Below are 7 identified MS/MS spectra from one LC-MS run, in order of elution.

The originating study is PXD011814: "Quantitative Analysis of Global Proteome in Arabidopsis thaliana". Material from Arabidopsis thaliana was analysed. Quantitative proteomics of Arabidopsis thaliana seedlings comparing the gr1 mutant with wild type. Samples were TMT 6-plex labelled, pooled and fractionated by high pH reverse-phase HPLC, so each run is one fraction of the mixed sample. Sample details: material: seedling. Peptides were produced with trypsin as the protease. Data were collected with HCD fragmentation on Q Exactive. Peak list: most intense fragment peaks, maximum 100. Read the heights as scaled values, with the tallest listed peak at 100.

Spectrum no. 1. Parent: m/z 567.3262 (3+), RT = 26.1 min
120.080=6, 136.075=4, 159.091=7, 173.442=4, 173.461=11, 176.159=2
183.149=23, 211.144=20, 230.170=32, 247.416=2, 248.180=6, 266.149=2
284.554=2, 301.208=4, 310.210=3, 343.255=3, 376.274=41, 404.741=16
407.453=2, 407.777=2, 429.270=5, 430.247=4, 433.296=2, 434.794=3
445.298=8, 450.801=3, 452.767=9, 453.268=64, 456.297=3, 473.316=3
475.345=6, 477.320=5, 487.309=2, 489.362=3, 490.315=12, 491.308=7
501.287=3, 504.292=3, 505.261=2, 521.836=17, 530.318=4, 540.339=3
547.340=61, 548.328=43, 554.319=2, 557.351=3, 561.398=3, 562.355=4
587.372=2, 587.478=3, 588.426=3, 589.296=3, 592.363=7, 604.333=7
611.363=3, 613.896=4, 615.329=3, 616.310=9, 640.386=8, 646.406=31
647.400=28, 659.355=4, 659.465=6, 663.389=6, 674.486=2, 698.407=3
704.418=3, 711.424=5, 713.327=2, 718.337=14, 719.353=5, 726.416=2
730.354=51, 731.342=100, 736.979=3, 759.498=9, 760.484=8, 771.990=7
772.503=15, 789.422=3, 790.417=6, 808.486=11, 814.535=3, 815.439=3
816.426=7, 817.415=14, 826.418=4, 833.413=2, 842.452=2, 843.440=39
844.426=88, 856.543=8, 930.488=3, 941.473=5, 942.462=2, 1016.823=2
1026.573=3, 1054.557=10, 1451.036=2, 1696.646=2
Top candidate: [+229.1629]-AQ[+0.9840]ADDLPLVGNK[+229.1629]
ID confidence: 98%
Other candidates: none
Fragment matches: 376.274 = y1; 490.315 = y2; 547.340 = y3; 646.406 = y4; 759.498 = y5; 856.543 = y6; 301.208 = b1; 430.247 = b2; 501.287 = b3; 616.310 = b4; 731.342 = b5; 844.426 = b6; 941.473 = b7; 1054.557 = b8; 530.318 = y3-NH3; 713.327 = b5-H2O; 826.418 = b6-H2O; 816.426 = a6; 310.210 = internal PLV; 230.170 = cleaved tag

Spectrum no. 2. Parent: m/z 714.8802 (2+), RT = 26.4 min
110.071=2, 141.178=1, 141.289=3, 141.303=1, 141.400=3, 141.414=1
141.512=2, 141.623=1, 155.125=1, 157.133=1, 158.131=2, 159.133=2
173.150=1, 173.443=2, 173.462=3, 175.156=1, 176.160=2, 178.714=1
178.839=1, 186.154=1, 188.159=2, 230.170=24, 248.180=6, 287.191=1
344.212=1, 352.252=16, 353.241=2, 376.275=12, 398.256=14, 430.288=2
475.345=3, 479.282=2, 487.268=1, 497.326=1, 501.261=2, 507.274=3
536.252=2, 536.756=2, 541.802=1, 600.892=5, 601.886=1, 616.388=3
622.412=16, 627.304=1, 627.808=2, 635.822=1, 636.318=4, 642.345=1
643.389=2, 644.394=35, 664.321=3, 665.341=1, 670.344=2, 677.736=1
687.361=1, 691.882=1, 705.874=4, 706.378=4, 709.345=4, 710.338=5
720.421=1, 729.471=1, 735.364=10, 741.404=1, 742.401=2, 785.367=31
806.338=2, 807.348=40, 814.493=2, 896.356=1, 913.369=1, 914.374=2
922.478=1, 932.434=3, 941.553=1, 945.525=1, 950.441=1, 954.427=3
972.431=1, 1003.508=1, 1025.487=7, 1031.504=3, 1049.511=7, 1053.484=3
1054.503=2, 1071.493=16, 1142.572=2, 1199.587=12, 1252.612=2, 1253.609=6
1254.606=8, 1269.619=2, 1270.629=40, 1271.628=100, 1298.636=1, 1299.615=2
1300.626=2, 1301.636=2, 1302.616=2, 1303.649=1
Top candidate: [+229.1629]-GGYYDFVK[+229.1629] plus a sodium ion in place of a proton (+21.982 Da), site not determined
ID confidence: 90%
Other candidates: none
Fragment matches: 376.275 = y1; 475.345 = y2; 622.412 = y3; 922.478 = y5; 1142.572 = y7; 287.191 = b1; 344.212 = b2; 507.274 = b3; 670.344 = b4; 807.348 = b5; 954.427 = b6; 1053.484 = b7; 741.404 = y4-H2O; 742.401 = y4-NH3; 479.282 = a3; 642.345 = a4; 1025.487 = a7; 705.874 = parent-H2O++; 706.378 = parent-NH3++; 230.170 = cleaved tag

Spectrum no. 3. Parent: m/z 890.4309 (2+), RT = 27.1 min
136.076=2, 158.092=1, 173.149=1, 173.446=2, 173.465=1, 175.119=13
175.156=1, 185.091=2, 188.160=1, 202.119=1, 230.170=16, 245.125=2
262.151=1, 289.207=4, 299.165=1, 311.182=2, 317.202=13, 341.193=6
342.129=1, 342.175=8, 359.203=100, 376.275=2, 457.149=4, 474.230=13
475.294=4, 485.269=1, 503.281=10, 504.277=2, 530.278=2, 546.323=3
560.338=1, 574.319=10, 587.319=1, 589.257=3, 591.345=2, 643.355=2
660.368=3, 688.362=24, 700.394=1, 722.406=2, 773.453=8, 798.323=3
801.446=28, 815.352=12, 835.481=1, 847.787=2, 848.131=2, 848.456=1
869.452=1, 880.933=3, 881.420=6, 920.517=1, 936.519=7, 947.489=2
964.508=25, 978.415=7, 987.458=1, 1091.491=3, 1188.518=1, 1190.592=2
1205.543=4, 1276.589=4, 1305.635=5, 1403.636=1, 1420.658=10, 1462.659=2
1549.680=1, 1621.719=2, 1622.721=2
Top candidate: [+229.1629]-SWANLYPEDDPSR as its M+1 isotope
ID confidence: 99%
Other candidates: none
Fragment matches: 175.119 = y1; 262.151 = y2; 359.203 = y3; 474.230 = y4; 589.257 = y5; 815.352 = y7; 978.415 = y8; 1091.491 = y9; 1205.543 = y10; 1276.589 = y11; 1462.659 = y12; 317.202 = b1; 503.281 = b2; 574.319 = b3; 688.362 = b4; 801.446 = b5; 964.508 = b6; 1305.635 = b9; 1420.658 = b10; 158.092 = y1-NH3; 245.125 = y2-NH3; 341.193 = y3-H2O; 342.175 = y3-NH3; 798.323 = y7-NH3; 1188.518 = y10-NH3; 485.269 = b2-H2O; 947.489 = b6-NH3; 1403.636 = b10-NH3; 289.207 = a1; 546.323 = a3; 660.368 = a4; 773.453 = a5; 936.519 = a6; 880.933 = parent-H2O++; 881.420 = parent-NH3++; 185.091 = internal PS; 342.129 = internal PED; 136.076 = imm Y; 230.170 = cleaved tag

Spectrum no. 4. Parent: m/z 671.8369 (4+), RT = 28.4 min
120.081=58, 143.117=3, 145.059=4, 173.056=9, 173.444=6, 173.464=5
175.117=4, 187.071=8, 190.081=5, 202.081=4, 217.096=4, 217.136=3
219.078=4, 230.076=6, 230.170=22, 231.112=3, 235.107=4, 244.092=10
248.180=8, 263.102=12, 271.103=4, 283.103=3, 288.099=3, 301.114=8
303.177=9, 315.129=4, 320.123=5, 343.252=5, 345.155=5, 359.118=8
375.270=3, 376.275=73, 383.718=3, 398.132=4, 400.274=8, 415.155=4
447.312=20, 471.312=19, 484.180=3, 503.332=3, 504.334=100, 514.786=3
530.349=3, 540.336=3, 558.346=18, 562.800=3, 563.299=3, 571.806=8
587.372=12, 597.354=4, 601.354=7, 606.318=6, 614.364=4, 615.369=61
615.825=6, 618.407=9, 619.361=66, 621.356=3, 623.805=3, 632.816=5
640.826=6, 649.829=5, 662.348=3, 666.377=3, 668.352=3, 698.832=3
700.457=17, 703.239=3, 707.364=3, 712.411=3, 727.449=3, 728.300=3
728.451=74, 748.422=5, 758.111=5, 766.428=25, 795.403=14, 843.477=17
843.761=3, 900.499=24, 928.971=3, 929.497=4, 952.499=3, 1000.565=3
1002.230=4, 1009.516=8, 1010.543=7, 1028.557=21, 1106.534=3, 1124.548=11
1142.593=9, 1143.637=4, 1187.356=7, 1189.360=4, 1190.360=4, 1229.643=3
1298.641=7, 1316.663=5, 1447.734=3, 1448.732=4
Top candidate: [+229.1629]-GLASGLN[+0.9840]GQNSSMIDGGEFDGAK[+229.1629]
ID confidence: 99%
Other candidates: none
Fragment matches: 376.275 = y1; 447.312 = y2; 504.334 = y3; 619.361 = y4; 766.428 = y5; 383.718 = y5++; 952.499 = y7; 1009.516 = y8; 1124.548 = y9; 400.274 = b2; 471.312 = b3; 558.346 = b4; 615.369 = b5; 728.451 = b6; 843.477 = b7; 900.499 = b8; 1028.557 = b9; 1142.593 = b10; 1229.643 = b11; 1316.663 = b12; 601.354 = y4-H2O; 748.422 = y5-H2O; 1106.534 = y9-H2O; 540.336 = b4-H2O; 597.354 = b5-H2O; 1010.543 = b9-H2O; 1298.641 = b12-H2O; 530.349 = a4; 587.372 = a5; 700.457 = a6; 1000.565 = a9; 145.059 = internal SG; 173.056 = internal N[+0.9840]G; 187.071 = internal GE; 202.081 = internal NS; 219.078 = internal SM; 230.076 = internal DGG; 235.107 = internal FD-CO; 244.092 = internal GGE; 263.102 = internal FD; 301.114 = internal N[+0.9840]GQ; 320.123 = internal FDG; 359.118 = internal DGGE; 415.155 = internal N[+0.9840]GQN; 120.081 = imm F; 230.170 = cleaved tag

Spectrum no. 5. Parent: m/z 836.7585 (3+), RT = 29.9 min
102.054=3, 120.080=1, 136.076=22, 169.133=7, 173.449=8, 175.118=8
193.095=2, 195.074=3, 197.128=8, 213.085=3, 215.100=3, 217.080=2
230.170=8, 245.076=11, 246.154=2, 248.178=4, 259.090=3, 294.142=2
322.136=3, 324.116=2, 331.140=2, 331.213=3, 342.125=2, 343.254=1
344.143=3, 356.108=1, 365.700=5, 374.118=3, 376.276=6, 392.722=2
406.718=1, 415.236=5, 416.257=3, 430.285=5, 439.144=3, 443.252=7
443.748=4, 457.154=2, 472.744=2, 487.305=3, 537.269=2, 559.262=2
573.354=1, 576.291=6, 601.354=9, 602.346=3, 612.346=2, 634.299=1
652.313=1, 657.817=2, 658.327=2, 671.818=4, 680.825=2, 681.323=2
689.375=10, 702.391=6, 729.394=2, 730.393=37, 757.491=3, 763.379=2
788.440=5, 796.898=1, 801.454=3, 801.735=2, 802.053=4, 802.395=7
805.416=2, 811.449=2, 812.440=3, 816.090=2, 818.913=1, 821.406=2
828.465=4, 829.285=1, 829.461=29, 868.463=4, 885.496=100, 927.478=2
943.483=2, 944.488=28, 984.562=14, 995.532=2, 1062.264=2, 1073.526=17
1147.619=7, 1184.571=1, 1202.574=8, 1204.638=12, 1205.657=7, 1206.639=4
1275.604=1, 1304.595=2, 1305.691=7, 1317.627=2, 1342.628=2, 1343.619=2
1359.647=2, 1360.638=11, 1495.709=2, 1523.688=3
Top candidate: [+229.1629]-TVGNEVDEETGYVPVIC[+57.0215]GIAR as its M+1 isotope
ID confidence: 99%
Other candidates: none
Fragment matches: 175.118 = y1; 246.154 = y2; 416.257 = y4; 576.291 = y5; 689.375 = y6; 788.440 = y7; 885.496 = y8; 443.252 = y8++; 984.562 = y9; 1147.619 = y10; 1204.638 = y11; 1305.691 = y12; 331.213 = b1; 430.285 = b2; 487.305 = b3; 601.354 = b4; 730.393 = b5; 829.461 = b6; 944.488 = b7; 1073.526 = b8; 1202.574 = b9; 1360.638 = b11; 1523.688 = b12; 559.262 = y5-NH3; 868.463 = y8-NH3; 811.449 = b6-H2O; 812.440 = b6-NH3; 1184.571 = b9-H2O; 1342.628 = b11-H2O; 1343.619 = b11-NH3; 573.354 = a4; 702.391 = a5; 1495.709 = a12; 169.133 = internal VP-CO; 197.128 = internal VP; 215.100 = internal VD; 217.080 = internal DE-CO; 245.076 = internal DE; 259.090 = internal EE; 322.136 = internal TGY; 331.140 = internal IC[+57.0215]G; 344.143 = internal EVD; 356.108 = internal DEE-H2O; 374.118 = internal DEE; 102.054 = imm E; 136.076 = imm Y; 230.170 = cleaved tag

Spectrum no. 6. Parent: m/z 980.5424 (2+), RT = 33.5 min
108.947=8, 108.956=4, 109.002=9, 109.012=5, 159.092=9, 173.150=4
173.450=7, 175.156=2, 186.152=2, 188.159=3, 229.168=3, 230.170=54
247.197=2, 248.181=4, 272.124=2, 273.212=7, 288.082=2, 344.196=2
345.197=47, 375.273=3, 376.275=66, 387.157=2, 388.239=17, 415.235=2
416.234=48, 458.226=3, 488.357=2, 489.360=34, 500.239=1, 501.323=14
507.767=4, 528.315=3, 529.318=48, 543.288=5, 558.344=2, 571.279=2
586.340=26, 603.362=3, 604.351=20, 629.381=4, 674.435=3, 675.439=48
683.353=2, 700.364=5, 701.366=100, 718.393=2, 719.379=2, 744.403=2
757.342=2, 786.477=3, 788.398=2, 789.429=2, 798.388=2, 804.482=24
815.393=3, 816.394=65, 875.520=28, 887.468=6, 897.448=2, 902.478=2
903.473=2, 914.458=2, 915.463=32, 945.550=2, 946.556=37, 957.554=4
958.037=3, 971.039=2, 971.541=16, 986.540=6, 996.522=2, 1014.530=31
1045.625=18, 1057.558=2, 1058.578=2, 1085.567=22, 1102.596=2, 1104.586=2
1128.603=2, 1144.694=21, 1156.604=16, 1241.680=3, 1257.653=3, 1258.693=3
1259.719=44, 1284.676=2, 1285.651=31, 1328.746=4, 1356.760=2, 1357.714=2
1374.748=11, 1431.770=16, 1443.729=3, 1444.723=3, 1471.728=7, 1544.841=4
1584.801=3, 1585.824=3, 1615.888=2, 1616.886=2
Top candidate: [+229.1629]-DALGN[+0.9840]DVVAAEWLK[+229.1629]
ID confidence: 99%
Other candidates: none
Fragment matches: 376.275 = y1; 489.360 = y2; 675.439 = y3; 804.482 = y4; 875.520 = y5; 946.556 = y6; 1045.625 = y7; 1144.694 = y8; 1259.719 = y9; 1374.748 = y10; 1431.770 = y11; 1544.841 = y12; 1615.888 = y13; 345.197 = b1; 416.234 = b2; 529.318 = b3; 586.340 = b4; 701.366 = b5; 816.394 = b6; 915.463 = b7; 1014.530 = b8; 1085.567 = b9; 1156.604 = b10; 1285.651 = b11; 1471.728 = b12; 1584.801 = b13; 786.477 = y4-H2O; 1357.714 = y10-NH3; 683.353 = b5-H2O; 798.388 = b6-H2O; 897.448 = b7-H2O; 996.522 = b8-H2O; 388.239 = a2; 501.323 = a3; 558.344 = a4; 788.398 = a6; 887.468 = a7; 986.540 = a8; 1128.603 = a10; 1257.653 = a11; 1443.729 = a12; 971.541 = parent-H2O++; 272.124 = internal AAE; 288.082 = internal GN[+0.9840]D; 159.092 = imm W; 230.170 = cleaved tag; 1444.723 = a12 13C; 1616.886 = y13 13C

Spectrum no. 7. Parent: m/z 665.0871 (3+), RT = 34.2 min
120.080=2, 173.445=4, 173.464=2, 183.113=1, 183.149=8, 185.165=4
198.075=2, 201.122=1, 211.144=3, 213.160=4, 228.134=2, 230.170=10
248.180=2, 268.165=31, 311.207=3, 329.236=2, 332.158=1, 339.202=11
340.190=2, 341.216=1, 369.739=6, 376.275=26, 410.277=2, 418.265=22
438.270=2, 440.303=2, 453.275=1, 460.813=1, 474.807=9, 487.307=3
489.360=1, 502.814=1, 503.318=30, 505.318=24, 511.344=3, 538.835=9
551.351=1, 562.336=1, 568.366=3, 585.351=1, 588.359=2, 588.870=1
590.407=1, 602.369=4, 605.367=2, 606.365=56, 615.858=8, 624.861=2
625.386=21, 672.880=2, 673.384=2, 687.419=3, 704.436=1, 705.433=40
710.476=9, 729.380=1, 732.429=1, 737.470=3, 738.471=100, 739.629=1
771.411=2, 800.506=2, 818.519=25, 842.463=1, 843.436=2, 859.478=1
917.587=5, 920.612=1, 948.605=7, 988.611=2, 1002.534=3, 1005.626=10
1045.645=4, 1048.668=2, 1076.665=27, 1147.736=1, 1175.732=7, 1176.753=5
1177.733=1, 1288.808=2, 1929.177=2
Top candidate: [+229.1629]-PLAGGLPIGAVLVTEK[+229.1629]
ID confidence: 99%
Other candidates: none
Fragment matches: 376.275 = y1; 505.318 = y2; 606.365 = y3; 705.433 = y4; 818.519 = y5; 917.587 = y6; 1045.645 = y8; 440.303 = b2; 511.344 = b3; 568.366 = b4; 625.386 = b5; 738.471 = b6; 948.605 = b8; 1005.626 = b9; 1076.665 = b10; 1175.732 = b11; 1288.808 = b12; 487.307 = y2-H2O; 588.359 = y3-H2O; 687.419 = y4-H2O; 800.506 = y5-H2O; 704.436 = y12-H2O++; 710.476 = a6; 920.612 = a8; 1048.668 = a10; 1147.736 = a11; 183.113 = internal VT-H2O; 183.149 = internal LP-CO; 185.165 = internal VL-CO; 201.122 = internal VT; 211.144 = internal LP; 213.160 = internal VL; 228.134 = internal GGL; 268.165 = internal GLP; 339.202 = internal PIGA; 341.216 = internal IGAV; 438.270 = internal PIGAV; 551.351 = internal PIGAVL; 230.170 = cleaved tag